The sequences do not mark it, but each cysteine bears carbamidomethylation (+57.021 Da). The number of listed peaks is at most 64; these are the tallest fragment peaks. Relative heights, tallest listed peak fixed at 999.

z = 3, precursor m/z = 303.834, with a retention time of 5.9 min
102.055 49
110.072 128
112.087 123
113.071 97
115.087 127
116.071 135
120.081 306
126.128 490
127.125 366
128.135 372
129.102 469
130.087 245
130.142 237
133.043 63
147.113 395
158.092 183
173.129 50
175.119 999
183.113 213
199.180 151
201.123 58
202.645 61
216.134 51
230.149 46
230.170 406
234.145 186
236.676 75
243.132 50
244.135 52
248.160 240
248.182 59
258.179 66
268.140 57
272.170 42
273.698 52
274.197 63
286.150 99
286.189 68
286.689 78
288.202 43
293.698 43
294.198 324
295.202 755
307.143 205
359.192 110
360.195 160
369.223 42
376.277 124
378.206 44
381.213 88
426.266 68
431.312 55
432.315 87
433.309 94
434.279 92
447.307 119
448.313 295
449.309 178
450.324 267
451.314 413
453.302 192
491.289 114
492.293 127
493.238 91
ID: AGVEHQLR, 40% / VTNMKTSK picked at isotope +1, 5%
Different peptides fit this precursor.
Observed mass: 908.480 Da
Marked peaks for the leading candidate:
102.055  Imm-E
110.072  Imm-H
112.087  Imm-R-NH3
158.092  y1-NH3
175.119  y1
288.202  y2
359.192  b7-H2O^2+

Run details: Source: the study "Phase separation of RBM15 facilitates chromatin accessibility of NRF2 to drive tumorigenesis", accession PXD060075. This sample is of Homo sapiens origin. Sample conditions: extract: immunoprecipitate, in-gel digest. Peptides were produced with trypsin as the protease. Acquisition details: instrument Q Exactive, fragmentation HCD.